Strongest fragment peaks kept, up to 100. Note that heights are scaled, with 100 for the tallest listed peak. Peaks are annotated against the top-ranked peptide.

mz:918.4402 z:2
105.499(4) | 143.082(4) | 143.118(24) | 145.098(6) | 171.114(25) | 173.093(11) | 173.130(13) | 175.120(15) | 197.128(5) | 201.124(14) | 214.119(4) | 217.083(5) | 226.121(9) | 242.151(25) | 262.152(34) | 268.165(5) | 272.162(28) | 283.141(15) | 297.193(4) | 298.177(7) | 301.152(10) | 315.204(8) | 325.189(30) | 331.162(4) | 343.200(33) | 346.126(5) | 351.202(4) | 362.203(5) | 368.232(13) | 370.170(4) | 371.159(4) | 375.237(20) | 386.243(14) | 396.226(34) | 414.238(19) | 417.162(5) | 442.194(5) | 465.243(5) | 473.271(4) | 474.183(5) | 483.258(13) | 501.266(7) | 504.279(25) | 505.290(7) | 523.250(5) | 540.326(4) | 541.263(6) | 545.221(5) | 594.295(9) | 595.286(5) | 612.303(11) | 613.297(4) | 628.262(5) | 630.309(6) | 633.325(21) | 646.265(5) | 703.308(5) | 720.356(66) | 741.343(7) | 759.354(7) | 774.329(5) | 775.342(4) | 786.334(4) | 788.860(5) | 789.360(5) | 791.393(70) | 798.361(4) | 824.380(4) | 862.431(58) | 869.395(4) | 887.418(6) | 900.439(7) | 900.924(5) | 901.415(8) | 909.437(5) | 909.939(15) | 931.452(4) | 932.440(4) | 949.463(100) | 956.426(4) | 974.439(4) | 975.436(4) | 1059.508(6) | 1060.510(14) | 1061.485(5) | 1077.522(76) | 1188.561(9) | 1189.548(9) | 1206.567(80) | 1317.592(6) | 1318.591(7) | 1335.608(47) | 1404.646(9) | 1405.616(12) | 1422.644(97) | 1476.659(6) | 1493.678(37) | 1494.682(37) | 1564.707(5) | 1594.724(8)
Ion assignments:
175.120  y1
262.152  y2
375.237  y3
504.279  y4
633.325  y5
720.356  y6
791.393  y7
862.431  y8
949.463  y9
1077.522  y10
1206.567  y11
1335.608  y12
1422.644  y13
1493.678  y14
1564.707  y15
201.124  b2
272.162  b3
343.200  b4
414.238  b5
501.266  b6
630.309  b7
759.354  b8
887.418  b9
974.439  b10
931.452  y9-H2O
932.440  y9-NH3
1059.508  y10-H2O
1188.561  y11-H2O
1189.548  y11-NH3
1317.592  y12-H2O
1318.591  y12-NH3
1405.616  y13-NH3
703.308  y13-NH3++
1476.659  y14-NH3
325.189  b4-H2O
396.226  b5-H2O
483.258  b6-H2O
612.303  b7-H2O
741.343  b8-H2O
173.130  a2
315.204  a4
386.243  a5
473.271  a6
909.437  p-H2O++
143.082  AA internal
214.119  AAA internal
217.083  SE internal
301.152  AAAS internal
346.126  SEE internal
417.162  ASEE internal
474.183  SEEQ internal
975.436  b10 iso1
1494.682  y14 iso1
ID: SIAAASEEQSAASEEISR [0.99]
PTMs: none; Elemental formula: C73H122N22O33; Precursor mass error: +6.2 ppm; Matched intensity: 77%; Bonds covered: 16 of 17; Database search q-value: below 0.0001; Taxon: Nitratidesulfovibrio vulgaris

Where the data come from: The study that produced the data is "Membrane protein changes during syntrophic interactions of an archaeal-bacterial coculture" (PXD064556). Species in the dataset: Nitratidesulfovibrio vulgaris str. Hildenborough and Methanococcus maripaludis S2. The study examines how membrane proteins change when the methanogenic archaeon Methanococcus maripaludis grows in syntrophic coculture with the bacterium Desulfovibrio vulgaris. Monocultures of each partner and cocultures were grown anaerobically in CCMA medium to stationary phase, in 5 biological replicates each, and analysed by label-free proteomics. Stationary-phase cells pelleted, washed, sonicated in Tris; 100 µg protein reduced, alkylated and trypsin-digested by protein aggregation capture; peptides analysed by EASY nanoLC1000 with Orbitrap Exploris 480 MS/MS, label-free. Sample details: material: whole cells; medium: CCMA medium, anaerobic, 37 °C; time: stationary phase. Proteins were digested with trypsin. The fragmentation method was HCD, and the measurements were made on Orbitrap Exploris 480.